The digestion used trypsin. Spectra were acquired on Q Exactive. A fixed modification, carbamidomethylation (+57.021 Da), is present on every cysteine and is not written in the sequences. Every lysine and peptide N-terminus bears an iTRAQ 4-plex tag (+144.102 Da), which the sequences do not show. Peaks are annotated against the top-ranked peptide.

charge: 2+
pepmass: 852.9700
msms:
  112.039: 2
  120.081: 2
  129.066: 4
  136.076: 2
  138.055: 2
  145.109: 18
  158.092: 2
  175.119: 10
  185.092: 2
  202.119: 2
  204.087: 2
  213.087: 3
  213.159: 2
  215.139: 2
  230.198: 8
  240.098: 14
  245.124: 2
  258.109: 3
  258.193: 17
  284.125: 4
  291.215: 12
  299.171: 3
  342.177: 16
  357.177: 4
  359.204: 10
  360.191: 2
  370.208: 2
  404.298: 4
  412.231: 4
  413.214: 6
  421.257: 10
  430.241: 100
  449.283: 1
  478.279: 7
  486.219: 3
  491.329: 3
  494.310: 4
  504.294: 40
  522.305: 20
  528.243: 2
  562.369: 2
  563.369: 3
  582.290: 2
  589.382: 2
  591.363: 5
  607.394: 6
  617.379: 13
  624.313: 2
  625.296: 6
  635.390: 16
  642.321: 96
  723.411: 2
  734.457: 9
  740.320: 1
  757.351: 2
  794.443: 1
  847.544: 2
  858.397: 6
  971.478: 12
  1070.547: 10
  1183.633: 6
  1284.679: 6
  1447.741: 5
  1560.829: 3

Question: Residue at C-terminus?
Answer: Arginine (R)

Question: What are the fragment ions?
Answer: 136.08 (immonium Y) | 145.11 (intact tag) | 158.09 (y1-NH3) | 175.12 (y1) | 185.09 (internal-PS) | 213.09 (internal-DP) | 213.16 (internal-LV) | 215.14 (internal-TL) | 230.20 (a1) | 245.12 (y2-NH3) | 258.19 (b1) | 284.13 (internal-PDA) | 342.18 (y3-NH3) | 359.20 (y3) | 412.23 (y4-H2O) | 413.21 (y4-NH3) | 421.26 (b2) | 430.24 (y4) | 494.31 (a3) | 504.29 (b3-H2O) | 522.31 (b3) | 528.24 (y5-NH3) | 607.39 (a4) | 617.38 (b4-H2O) | 624.31 (y6-H2O) | 625.30 (y6-NH3) | 635.39 (b4) | 642.32 (y6) | 734.46 (b5) | 740.32 (y7-NH3) | 757.35 (y7) | 847.54 (b6) | 858.40 (y8) | 971.48 (y9) | 1070.55 (y10) | 1183.63 (y11) | 1284.68 (y12) | 1447.74 (y13)

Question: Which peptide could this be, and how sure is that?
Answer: LYTLVLTDPDAPSR
ID confidence: 99%